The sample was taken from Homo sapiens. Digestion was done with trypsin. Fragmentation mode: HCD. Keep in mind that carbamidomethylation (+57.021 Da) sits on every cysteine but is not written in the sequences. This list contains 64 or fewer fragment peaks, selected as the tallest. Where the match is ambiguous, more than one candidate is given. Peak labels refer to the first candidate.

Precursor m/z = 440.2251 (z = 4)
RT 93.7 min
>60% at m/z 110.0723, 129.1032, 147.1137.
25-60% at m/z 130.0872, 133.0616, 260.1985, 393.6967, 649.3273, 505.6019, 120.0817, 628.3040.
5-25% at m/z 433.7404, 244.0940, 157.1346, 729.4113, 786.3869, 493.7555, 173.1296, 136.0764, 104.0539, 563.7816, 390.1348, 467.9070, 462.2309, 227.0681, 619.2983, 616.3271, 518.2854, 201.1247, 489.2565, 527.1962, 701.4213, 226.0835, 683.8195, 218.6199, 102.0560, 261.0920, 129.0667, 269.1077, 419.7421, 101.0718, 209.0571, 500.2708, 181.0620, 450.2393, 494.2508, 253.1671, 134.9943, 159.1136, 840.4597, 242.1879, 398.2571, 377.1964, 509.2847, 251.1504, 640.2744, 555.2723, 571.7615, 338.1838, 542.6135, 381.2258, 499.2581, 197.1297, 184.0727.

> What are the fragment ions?
147.1137 y1, 260.1985 y2, 518.2854 y4, 649.3273 y5, 786.3869 y6, 393.6967 y6++, 450.2393 y7++, 493.7555 y8++, 467.9070 y11+++, 505.6019 y12+++, 244.0940 b2, 129.1032 y1-H2O, 130.0872 y1-NH3, 242.1879 y2-H2O, 500.2708 y4-H2O, 226.0835 b2-H2O, 227.0681 b2-NH3, 173.1296 internal SI-CO, 201.1247 internal SI, 251.1504 internal IH, 261.0920 internal ME, 269.1077 internal HM, 338.1838 internal SIH, 390.1348 internal MEE, 527.1962 internal HMEE, 101.0718 Imm-Q, 102.0560 Imm-E, 104.0539 Imm-M, 110.0723 Imm-H

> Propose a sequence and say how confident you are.
* DQLRQMSIHMEELK (high)

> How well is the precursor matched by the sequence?
Expected m/z 440.2223; deviation +6.4 ppm.

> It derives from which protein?
Golgin subfamily B member 1 (GOLGB1, Q14789), residues 2238 to 2251.

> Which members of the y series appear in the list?
y1, y2, y4, y5, y6, y7, y8, y11 and y12.

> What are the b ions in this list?
b2.